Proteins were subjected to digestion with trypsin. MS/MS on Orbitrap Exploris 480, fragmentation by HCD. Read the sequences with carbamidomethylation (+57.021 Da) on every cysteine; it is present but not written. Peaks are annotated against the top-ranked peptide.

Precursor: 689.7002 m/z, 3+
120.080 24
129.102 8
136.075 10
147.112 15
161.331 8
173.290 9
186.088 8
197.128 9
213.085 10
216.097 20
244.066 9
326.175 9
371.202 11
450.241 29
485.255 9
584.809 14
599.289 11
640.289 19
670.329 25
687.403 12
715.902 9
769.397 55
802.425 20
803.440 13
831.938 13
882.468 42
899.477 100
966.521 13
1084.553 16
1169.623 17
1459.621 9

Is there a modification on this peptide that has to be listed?
No reportable modification.

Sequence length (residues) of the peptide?
19 residues in total.

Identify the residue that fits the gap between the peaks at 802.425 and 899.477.
It works out to 97.052, which fits proline (P) (residue mass 97.053).

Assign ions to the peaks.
[(147.11, "y1"), (687.40, "y6"), (802.43, "y7"), (899.48, "y8"), (450.24, "y8++"), (1084.55, "y10"), (485.26, "b4"), (599.29, "b5"), (670.33, "b6"), (769.40, "b7"), (882.47, "b8"), (584.81, "b11++"), (129.10, "y1-H2O"), (966.52, "b9-NH3"), (186.09, "int(NA)"), (213.09, "int(PD)"), (216.10, "int(TN)"), (640.29, "int(PDIENA)"), (136.08, "imm(Y)")]

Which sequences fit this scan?
ALYHNAVITNAPDIENALK
Certainty: almost certain, 99%